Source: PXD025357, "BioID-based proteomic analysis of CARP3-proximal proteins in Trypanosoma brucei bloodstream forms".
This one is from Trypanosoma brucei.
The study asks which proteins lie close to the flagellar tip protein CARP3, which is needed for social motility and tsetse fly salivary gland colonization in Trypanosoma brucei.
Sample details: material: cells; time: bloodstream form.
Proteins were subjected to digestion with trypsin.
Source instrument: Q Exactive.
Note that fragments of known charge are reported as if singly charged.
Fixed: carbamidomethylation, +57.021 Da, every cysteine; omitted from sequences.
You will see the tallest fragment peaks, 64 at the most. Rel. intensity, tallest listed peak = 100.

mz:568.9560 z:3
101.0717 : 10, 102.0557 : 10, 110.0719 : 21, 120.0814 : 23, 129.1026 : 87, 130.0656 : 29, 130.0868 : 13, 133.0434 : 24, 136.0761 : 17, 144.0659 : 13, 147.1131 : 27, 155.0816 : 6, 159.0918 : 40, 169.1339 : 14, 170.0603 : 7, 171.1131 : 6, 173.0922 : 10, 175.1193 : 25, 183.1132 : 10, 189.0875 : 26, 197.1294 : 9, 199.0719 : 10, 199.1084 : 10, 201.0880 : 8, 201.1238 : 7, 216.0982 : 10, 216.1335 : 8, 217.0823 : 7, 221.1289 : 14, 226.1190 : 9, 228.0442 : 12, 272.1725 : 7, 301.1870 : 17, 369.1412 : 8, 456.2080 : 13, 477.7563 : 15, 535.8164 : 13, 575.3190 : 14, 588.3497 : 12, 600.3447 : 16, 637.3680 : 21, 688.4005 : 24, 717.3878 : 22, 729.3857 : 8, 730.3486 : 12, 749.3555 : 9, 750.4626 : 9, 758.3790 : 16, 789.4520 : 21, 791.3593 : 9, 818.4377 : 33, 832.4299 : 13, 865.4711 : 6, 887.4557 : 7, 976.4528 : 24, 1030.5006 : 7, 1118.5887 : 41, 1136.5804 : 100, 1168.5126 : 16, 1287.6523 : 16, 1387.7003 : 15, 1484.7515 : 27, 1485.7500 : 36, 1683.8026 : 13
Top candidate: SKEEAANWTLDNAKK (very strong)
Molecular formula: C73H117N21O26 | Calculated monoisotopic mass: 1703.8479 Da | Explained intensity: 25% | Bond coverage: 7 of 14 | From protein: Signal peptidase complex subunit 3 (Tb05.1P6.520, Q57ZR2) | Organism: Trypanosoma brucei
Labelled peaks:
101.0717 : 10 = n/a, 102.0557 : 10 = imm. E, 110.0719 : 21 = n/a, 120.0814 : 23 = n/a, 129.1026 : 87 = y1-H2O, 130.0656 : 29 = n/a, 130.0868 : 13 = y1-NH3, 133.0434 : 24 = n/a, 136.0761 : 17 = n/a, 144.0659 : 13 = n/a, 147.1131 : 27 = y1, 155.0816 : 6 = n/a, 159.0918 : 40 = imm. W, 169.1339 : 14 = n/a, 170.0603 : 7 = n/a, 171.1131 : 6 = n/a, 173.0922 : 10 = b3(2+), 175.1193 : 25 = n/a, 183.1132 : 10 = n/a, 189.0875 : 26 = n/a, 197.1294 : 9 = n/a, 199.0719 : 10 = n/a, 199.1084 : 10 = b2-NH3, 201.0880 : 8 = n/a, 201.1238 : 7 = n/a, 216.0982 : 10 = n/a, 216.1335 : 8 = b2, 217.0823 : 7 = n/a, 221.1289 : 14 = n/a, 226.1190 : 9 = n/a, 228.0442 : 12 = n/a, 272.1725 : 7 = n/a, 301.1870 : 17 = n/a, 369.1412 : 8 = n/a, 456.2080 : 13 = b4-H2O, 477.7563 : 15 = n/a, 535.8164 : 13 = n/a, 575.3190 : 14 = y5, 588.3497 : 12 = n/a, 600.3447 : 16 = n/a, 637.3680 : 21 = n/a, 688.4005 : 24 = y6, 717.3878 : 22 = n/a, 729.3857 : 8 = n/a, 730.3486 : 12 = b7, 749.3555 : 9 = n/a, 750.4626 : 9 = n/a, 758.3790 : 16 = n/a, 789.4520 : 21 = y7, 791.3593 : 9 = n/a, 818.4377 : 33 = n/a, 832.4299 : 13 = n/a, 865.4711 : 6 = n/a, 887.4557 : 7 = n/a, 976.4528 : 24 = n/a, 1030.5006 : 7 = n/a, 1118.5887 : 41 = n/a, 1136.5804 : 100 = n/a, 1168.5126 : 16 = n/a, 1287.6523 : 16 = n/a, 1387.7003 : 15 = n/a, 1484.7515 : 27 = n/a, 1485.7500 : 36 = n/a, 1683.8026 : 13 = n/a